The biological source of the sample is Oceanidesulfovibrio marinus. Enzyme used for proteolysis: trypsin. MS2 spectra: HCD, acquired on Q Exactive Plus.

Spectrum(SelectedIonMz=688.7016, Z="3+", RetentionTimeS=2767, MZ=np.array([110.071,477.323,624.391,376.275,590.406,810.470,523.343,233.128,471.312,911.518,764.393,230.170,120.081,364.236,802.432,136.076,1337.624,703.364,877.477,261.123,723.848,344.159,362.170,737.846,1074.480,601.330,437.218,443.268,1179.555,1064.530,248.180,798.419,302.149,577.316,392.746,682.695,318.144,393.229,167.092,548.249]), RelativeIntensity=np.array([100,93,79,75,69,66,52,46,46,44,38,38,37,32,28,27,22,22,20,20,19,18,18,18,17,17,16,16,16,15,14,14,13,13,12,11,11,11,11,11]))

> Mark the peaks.
  110.071 immonium H
  120.081 immonium F
  136.076 immonium Y
  230.170 intact tag
  362.170 internal-VFD
  364.236 y(4)^2
  376.275 y(1)
  392.746 y(5)^2
  393.229 b(1)
  443.268 y(6)^2
  477.323 y(2)
  590.406 y(3)
  682.695 precursor-H2O^3
  703.364 b(3)
  737.846 b(10)^2
  802.432 b(4)
  1064.530 b(6)
  1179.555 b(7)
  1337.624 b(9)

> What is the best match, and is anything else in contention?
[TMT6plex]-YFYVFDDTGHLTK[TMT6plex]
Conf.: confident, 99%
Looks chimeric with: [TMT6plex]-QIPDDM[Oxidation]ELIYVETPR/3 at m/z 688.69, with b(2) 471.312, y(5) 601.330, y(6) 764.393, b(5) 798.419, y(7) 877.477